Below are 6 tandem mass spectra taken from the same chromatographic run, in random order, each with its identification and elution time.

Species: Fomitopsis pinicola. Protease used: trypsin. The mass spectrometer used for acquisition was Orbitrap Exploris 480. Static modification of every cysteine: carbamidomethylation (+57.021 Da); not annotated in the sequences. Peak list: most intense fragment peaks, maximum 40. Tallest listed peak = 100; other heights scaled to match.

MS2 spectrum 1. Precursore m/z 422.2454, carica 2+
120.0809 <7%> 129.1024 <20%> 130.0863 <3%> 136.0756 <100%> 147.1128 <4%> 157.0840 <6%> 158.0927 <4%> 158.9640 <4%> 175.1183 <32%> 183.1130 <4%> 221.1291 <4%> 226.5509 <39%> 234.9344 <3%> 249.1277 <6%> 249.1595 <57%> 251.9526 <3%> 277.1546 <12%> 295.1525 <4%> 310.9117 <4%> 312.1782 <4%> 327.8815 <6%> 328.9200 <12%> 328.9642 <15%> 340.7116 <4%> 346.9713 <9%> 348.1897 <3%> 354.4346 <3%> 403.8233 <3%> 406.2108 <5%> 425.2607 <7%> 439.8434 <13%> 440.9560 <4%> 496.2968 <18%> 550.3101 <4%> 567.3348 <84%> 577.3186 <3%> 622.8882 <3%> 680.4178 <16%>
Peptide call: YLAALHR (firm, 99%)
Identified fragments: y1 = 175.1183, y2 = 312.1782, y3 = 425.2607, y4 = 496.2968, y5 = 567.3348, y6 = 680.4178, y6²⁺ = 340.7116, b2 = 277.1546, b3 = 348.1897, y1-NH3 = 158.0927, y2-NH3 = 295.1525, y5-NH3 = 550.3101, a2 = 249.1595, imm Y = 136.0756
tR = 21.0 min

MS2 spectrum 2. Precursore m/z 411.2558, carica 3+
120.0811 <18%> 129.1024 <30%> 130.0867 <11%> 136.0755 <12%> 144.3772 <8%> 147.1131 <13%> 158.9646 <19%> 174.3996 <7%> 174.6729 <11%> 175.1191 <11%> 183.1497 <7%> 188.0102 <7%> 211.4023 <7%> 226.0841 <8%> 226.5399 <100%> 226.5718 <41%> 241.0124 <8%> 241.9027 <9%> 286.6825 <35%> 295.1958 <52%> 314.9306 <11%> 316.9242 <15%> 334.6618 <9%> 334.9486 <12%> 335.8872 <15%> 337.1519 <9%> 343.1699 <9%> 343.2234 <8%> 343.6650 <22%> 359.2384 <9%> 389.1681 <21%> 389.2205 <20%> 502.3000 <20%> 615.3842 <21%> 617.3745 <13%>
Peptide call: KKNFVIINQK (firm, 99%)
Identified fragments: y1 = 147.1131, y4 = 502.3000, y5 = 615.3842, b2²⁺ = 129.1024, b5 = 617.3745, y1-NH3 = 130.0867, imm F = 120.0811
tR = 17.8 min

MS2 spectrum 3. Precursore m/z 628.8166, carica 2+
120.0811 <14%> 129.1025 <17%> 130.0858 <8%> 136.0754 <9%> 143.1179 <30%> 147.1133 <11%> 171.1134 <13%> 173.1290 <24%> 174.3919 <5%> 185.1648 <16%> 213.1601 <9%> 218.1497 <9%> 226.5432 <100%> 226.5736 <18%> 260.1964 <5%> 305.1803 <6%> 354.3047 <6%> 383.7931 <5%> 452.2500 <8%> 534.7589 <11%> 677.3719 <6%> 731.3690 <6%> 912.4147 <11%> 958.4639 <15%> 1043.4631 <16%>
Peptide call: GLQGSFNTFSAK (firm, 99%)
Identified fragments: y1 = 147.1133, y2 = 218.1497, y3 = 305.1803, y4 = 452.2500, y9 = 958.4639, b2 = 171.1134, y1-H2O = 129.1025, y1-NH3 = 130.0858, y10-H2O²⁺ = 534.7589, a2 = 143.1179, imm F = 120.0811
tR = 47.2 min

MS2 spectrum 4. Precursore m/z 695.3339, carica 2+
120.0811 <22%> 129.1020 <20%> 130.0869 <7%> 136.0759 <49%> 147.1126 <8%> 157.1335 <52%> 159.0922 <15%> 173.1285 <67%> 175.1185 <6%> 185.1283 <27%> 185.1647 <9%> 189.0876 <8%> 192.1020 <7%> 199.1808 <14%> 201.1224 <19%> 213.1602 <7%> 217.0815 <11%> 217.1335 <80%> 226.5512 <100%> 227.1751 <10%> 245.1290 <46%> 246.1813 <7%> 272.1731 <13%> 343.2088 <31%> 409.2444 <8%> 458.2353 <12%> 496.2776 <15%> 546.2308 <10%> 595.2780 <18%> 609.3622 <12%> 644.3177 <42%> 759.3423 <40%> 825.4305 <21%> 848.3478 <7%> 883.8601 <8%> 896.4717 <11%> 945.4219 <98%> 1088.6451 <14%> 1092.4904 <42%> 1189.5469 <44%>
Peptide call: TVPFWDWDAPR (firm, 99%)
Identified fragments: y1 = 175.1185, y2 = 272.1731, y3 = 343.2088, y4 = 458.2353, y5 = 644.3177, y6 = 759.3423, y7 = 945.4219, y8 = 1092.4904, y9 = 1189.5469, y9²⁺ = 595.2780, b2 = 201.1224, a2 = 173.1285, internal-PF-CO = 217.1335, internal-PF = 245.1290, internal-PFWD = 546.2308, imm F = 120.0811, imm W = 159.0922
tR = 86.6 min

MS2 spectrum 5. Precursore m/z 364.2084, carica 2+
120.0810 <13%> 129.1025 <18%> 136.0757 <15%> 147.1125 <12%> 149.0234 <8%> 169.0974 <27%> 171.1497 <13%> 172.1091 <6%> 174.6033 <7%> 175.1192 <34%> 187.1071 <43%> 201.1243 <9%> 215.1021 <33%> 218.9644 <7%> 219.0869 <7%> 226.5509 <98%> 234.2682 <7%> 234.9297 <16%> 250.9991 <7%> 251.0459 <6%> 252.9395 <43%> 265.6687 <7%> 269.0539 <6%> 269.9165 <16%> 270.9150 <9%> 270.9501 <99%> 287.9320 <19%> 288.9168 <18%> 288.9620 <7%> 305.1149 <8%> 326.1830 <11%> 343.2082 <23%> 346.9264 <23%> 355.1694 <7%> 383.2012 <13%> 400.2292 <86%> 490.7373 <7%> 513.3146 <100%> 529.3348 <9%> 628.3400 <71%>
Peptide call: VDLGPAR (firm, 99%)
Identified fragments: y1 = 175.1192, y3 = 343.2082, y4 = 400.2292, y5 = 513.3146, y6 = 628.3400, b2 = 215.1021, y3-NH3 = 326.1830, y4-NH3 = 383.2012, a2 = 187.1071, internal-PA = 169.0974
tR = 21.3 min

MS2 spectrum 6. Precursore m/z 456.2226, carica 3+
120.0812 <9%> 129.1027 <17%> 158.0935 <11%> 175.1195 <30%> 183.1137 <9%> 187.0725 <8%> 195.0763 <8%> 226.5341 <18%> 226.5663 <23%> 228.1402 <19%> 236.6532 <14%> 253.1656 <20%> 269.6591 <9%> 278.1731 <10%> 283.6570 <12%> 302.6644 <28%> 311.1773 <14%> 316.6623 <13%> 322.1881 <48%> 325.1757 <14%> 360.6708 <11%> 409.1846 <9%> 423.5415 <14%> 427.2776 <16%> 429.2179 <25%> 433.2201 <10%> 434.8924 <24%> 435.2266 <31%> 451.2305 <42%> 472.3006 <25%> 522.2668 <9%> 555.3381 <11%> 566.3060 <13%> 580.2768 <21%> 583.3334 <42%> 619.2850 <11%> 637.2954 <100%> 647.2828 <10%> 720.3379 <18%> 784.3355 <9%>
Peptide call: LRGQQM(ox)GEEFR (firm, 99%)
Identified fragments: y1 = 175.1195, y2 = 322.1881, y3 = 451.2305, y4 = 580.2768, y5 = 637.2954, y6 = 784.3355, b4²⁺ = 228.1402, b5 = 583.3334, y1-NH3 = 158.0935, y3-H2O = 433.2201, y5-H2O = 619.2850, y6-CH4SO = 720.3379, b2-NH3 = 253.1656, b5-NH3 = 566.3060, b5-NH3²⁺ = 283.6570, a5 = 555.3381, p-CH4SO³⁺ = 434.8924, internal-GE = 187.0725, imm F = 120.0812, p-CH4SO³⁺+i = 435.2266
tR = 14.7 min